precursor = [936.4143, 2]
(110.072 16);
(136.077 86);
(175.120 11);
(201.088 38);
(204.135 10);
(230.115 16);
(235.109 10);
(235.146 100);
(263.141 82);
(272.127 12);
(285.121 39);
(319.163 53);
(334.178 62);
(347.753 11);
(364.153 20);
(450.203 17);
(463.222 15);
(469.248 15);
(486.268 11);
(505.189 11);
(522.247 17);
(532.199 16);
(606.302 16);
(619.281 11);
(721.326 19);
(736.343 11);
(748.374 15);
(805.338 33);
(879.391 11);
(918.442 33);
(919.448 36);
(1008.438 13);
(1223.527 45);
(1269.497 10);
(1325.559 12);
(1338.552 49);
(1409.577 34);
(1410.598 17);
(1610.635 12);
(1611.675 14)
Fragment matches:
235.146	a2+
136.077	immonium Y
263.141	b2+
334.178	b3+
1338.552	y12+
1223.527	y11+
285.121	y2+
201.088	int(AE)
1409.577	y13+
805.338	y15++
364.153	int(YAE)
721.326	y6+
110.072	immonium H
606.302	y5+
469.248	y4+
463.222	b4+
1008.438	y9+
879.391	y8+
235.109	int(YA)
Shortlist:
1. VYAEADSQESADHLAHE (prob. 99%)
Modifications: none
Matched intensity: 67%
Bonds covered: 11 of 16
From protein: Phosphoacetylglucosamine mutase (PGM3, O95394)
Location: 506-522
Taxon: Homo sapiens
Order not fixed by the main ion series: V1-Y2, S7-Q8, S10-A11, L14-A15, H16-E17

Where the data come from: The material is from Homo sapiens. Sample details: method: Q Exactive, LC-MS/MS. These are HCD spectra.